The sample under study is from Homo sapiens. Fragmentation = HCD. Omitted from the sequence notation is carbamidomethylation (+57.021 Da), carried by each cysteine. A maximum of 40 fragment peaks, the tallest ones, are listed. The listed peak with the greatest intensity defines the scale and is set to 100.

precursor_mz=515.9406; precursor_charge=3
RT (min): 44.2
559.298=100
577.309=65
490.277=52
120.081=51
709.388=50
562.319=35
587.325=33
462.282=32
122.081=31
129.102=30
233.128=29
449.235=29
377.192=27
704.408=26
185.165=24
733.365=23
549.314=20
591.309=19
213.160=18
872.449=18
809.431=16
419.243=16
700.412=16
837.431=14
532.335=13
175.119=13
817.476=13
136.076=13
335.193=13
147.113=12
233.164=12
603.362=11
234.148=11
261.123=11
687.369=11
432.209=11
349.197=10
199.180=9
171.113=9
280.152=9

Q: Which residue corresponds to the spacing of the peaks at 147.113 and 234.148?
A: Between the peaks lies a gap of 87.035, matching serine (S), for which the residue mass is 87.032.

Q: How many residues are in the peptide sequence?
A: Its length is 13 residues.

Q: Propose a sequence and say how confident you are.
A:
* RGYISPYFINTSK [near certain]

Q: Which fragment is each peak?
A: y1 (147.113), y2 (234.148), y3 (335.193), y4 (449.235), y5 (562.319), y6 (709.388), y7 (872.449), b3 (377.192), b4 (490.277), b5 (577.309), b7 (837.431), y1-H2O (129.102), y4-NH3 (432.209), b5-H2O (559.298), b5-H2O++ (280.152), a3 (349.197), a4 (462.282), a5 (549.314), a7 (809.431), int PY-CO (233.128), int PY (261.123), imm F (120.081), imm Y (136.076)

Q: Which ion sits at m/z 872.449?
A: Ion y7 is the peak at m/z 872.449: the last 7 residues (YFINTSK), charge 1+.

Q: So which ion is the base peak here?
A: What appears at m/z 559.298 is b5-H2O, namely the first 5 residues (RGYIS), charge 1+ after loss of water.

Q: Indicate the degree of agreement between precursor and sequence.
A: Error in ppm: +0.8 (calculated m/z 515.9402).

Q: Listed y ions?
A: y1, y2, y3, y4, y5, y6 and y7.